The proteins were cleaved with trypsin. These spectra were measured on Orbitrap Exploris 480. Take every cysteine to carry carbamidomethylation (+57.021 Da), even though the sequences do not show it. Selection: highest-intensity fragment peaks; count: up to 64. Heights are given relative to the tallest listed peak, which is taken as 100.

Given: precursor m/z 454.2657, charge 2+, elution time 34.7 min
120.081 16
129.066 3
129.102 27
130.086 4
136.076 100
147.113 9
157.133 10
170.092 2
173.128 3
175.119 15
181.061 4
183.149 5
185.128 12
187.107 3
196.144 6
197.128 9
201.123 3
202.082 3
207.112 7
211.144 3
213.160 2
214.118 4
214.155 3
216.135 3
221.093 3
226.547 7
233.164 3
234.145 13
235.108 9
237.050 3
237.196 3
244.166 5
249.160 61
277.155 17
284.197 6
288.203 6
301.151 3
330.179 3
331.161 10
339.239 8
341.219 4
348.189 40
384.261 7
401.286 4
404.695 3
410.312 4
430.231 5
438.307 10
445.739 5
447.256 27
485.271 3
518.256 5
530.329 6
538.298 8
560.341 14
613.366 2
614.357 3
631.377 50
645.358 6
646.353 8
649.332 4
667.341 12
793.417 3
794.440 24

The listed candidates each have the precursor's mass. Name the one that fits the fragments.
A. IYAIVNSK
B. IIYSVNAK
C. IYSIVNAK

A, which is IYAIVNSK.

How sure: 99%
Assignments: 147.113 [y1], 234.145 [y2], 447.256 [y4], 631.377 [y6], 794.440 [y7], 277.155 [b2], 348.189 [b3], 560.341 [b5], 129.102 [y1-H2O], 130.086 [y1-NH3], 216.135 [y2-H2O], 331.161 [y3-NH3], 430.231 [y4-NH3], 613.366 [y6-H2O], 330.179 [b3-H2O], 249.160 [a2], 157.133 [internal AI-CO], 185.128 [internal AI], 202.082 [internal NS], 207.112 [internal YA-CO], 213.160 [internal IV], 214.118 [internal VN], 235.108 [internal YA], 284.197 [internal AIV], 301.151 [internal VNS], 136.076 [immonium Y]